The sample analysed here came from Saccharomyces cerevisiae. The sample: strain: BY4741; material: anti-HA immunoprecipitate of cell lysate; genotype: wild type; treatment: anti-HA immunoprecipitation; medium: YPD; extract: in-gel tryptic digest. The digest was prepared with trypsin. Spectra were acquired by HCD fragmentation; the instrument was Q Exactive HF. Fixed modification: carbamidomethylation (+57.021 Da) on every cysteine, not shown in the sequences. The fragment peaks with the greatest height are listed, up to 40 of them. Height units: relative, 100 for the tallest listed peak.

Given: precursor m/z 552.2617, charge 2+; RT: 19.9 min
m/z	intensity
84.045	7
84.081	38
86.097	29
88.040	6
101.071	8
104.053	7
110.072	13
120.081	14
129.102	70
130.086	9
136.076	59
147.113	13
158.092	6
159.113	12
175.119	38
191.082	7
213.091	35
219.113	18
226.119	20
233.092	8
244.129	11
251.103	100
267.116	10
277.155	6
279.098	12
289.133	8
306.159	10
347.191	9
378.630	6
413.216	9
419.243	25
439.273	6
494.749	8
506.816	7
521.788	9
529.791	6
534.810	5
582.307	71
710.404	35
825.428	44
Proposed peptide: DYDKYLMR (confidence 0.99)
Calculated mass: 1102.5117 Da
Precursor error: -2.6 ppm
Explained intensity: 65%
Bonds covered: 7 of 7
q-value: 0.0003
Source protein: Choline-phosphate cytidylyltransferase (PCT1, P13259)
Order taken from the database: none
Ions assigned:
84.045	7	?
84.081	38	K-NH3 immonium
86.097	29	L/I immonium
88.040	6	a1
101.071	8	?
104.053	7	M immonium
110.072	13	?
120.081	14	?
129.102	70	?
130.086	9	?
136.076	59	Y immonium
147.113	13	?
158.092	6	y1-NH3
159.113	12	?
175.119	38	y1
191.082	7	?
213.091	35	?
219.113	18	?
226.119	20	?
233.092	8	?
244.129	11	DK internal
251.103	100	a2
267.116	10	?
277.155	6	YL internal
279.098	12	b2
289.133	8	y2-NH3
306.159	10	y2
347.191	9	y5-NH3^2
378.630	6	?
413.216	9	y6^2
419.243	25	y3
439.273	6	?
494.749	8	y7^2
506.816	7	?
521.788	9	?
529.791	6	?
534.810	5	?
582.307	71	y4
710.404	35	y5
825.428	44	y6